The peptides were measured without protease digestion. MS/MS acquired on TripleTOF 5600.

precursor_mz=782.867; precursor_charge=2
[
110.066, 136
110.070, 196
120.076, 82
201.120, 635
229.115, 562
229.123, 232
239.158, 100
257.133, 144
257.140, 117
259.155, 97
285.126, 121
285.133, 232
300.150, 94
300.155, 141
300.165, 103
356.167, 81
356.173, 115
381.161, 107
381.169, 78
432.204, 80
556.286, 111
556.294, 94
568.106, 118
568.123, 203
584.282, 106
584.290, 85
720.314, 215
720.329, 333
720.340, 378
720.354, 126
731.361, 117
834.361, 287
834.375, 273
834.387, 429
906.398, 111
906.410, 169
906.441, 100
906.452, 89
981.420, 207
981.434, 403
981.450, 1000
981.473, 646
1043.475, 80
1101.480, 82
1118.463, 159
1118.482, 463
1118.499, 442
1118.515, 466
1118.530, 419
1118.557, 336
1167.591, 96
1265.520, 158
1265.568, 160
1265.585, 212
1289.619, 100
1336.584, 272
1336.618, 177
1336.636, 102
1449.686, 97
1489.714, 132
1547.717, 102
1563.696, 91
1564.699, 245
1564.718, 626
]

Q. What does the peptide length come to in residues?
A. It has 13 residues.

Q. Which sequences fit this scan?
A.
1. DIAFHFNPRFEDG (99%)

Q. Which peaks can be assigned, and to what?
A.
720.329	y6
834.375	y7
981.450	y8
1118.499	y9
1265.568	y10
1336.618	y11
1449.686	y12
229.115	b2
300.155	b3
584.282	b5
731.361	b6
1101.480	y9-17
201.120	a2
556.286	a5
1564.718	precursor
356.173	int AFH
432.204	int FHF
110.070	imm. H

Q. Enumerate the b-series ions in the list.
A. b2, b3, b5 and b6.